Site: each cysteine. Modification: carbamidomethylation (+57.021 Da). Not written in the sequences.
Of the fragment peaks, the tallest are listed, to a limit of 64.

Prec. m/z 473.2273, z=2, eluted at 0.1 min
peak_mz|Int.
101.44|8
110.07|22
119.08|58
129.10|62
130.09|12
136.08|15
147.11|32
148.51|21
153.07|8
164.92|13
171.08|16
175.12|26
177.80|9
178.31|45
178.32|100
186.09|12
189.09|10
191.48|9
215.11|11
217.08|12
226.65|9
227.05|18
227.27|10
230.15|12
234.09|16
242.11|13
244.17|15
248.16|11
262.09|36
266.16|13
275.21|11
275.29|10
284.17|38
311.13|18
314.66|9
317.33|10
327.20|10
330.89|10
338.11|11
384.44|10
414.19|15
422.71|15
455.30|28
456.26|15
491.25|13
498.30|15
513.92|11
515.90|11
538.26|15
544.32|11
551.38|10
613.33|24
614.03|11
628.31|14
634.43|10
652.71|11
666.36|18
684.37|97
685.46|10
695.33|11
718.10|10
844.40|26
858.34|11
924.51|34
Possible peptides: {"TCADTLHK": "99%"}
Modifications: only the fixed ones; Formula: C38H64N12O14S; Monoisotopic mass: 944.4386 Da; Mass error: +1.6 ppm; Bond coverage: 6 of 7
Annotation: H immonium (110.07); y1-H2O (129.10); y1-NH3 (130.09); y1 (147.11); a2 (234.09); b2 (262.09); y2-H2O (266.16); y2 (284.17); y7-NH3 2+ (414.19); y7 2+ (422.71); y4 (498.30); y5 (613.33); y6-H2O (666.36); y6 (684.37); y7 (844.40)

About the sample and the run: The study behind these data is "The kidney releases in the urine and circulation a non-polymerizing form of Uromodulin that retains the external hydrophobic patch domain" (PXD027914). Sample details: organism: Homo sapiens; method: Orbitrap Fusion Lumos, trypsin digest, EThcD. Enzyme used for proteolysis: trypsin. Method used for fragmentation: HCD.